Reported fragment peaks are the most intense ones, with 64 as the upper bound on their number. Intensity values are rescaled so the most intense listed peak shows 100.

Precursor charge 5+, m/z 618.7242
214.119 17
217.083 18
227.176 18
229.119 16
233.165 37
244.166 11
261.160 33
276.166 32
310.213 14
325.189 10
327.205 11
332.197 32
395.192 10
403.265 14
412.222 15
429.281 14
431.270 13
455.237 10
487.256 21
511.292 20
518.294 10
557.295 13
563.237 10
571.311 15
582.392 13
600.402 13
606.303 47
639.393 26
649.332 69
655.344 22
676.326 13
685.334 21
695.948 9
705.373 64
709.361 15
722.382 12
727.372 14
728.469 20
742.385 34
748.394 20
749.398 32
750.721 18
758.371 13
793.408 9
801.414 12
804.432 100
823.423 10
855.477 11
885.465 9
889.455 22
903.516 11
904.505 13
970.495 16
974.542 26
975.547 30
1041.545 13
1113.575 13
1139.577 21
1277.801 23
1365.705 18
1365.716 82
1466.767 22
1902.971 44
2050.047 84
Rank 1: NSPLVSELSLFDIAHTPGVAADLSHIETR, 0.99
Formula: C136H217N37O45 | Calculated monoisotopic mass: 3088.5829 Da | Precursor error: +0.5 ppm | Matched intensity: 35% | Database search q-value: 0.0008 | Protein match: Malate dehydrogenase (mdh2, Q7T334) | Neutral mass: 3088.585 Da | Residues whose order the peaks leave open: N1-L4, S6-E7, S9-L10, D12-H15, P17-A20, I26-E27, T28-R29
Explained peaks:
214.119 17 unknown
217.083 18 unknown
227.176 18 unknown
229.119 16 unknown
233.165 37 unknown
244.166 11 unknown
261.160 33 unknown
276.166 32 y2+
310.213 14 PLV internal
325.189 10 PGVA internal
327.205 11 unknown
332.197 32 unknown
395.192 10 b4-NH3+
403.265 14 unknown
412.222 15 b4+
429.281 14 unknown
431.270 13 unknown
455.237 10 unknown
487.256 21 unknown
511.292 20 b5+
518.294 10 y4+
557.295 13 unknown
563.237 10 unknown
571.311 15 unknown
582.392 13 unknown
600.402 13 unknown
606.303 47 unknown
639.393 26 unknown
649.332 69 unknown
655.344 22 y5+
676.326 13 unknown
685.334 21 unknown
695.948 9 unknown
705.373 64 unknown
709.361 15 b7-H2O+
722.382 12 unknown
727.372 14 b7+
728.469 20 unknown
742.385 34 y6+
748.394 20 unknown
749.398 32 unknown
750.721 18 y21+++
758.371 13 unknown
793.408 9 y15-H2O++
801.414 12 unknown
804.432 100 unknown
823.423 10 b8-NH3+
855.477 11 y7+
885.465 9 y17-H2O++
889.455 22 unknown
903.516 11 unknown
904.505 13 unknown
970.495 16 y8+
974.542 26 unknown
975.547 30 unknown
1041.545 13 y9+
1113.575 13 unknown
1139.577 21 unknown
1277.801 23 unknown
1365.705 18 unknown
1365.716 82 y13+
1466.767 22 y14+
1902.971 44 y18+
2050.047 84 y19+

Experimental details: The analysed material came from Danio rerio. Conditions of this sample: material: regenerating mandible tissue. Protease for the digest: trypsin. Instrument used: Q Exactive HF. Peaks come from MaxQuant's processed lists, in which most multiply charged fragments are given as 1+.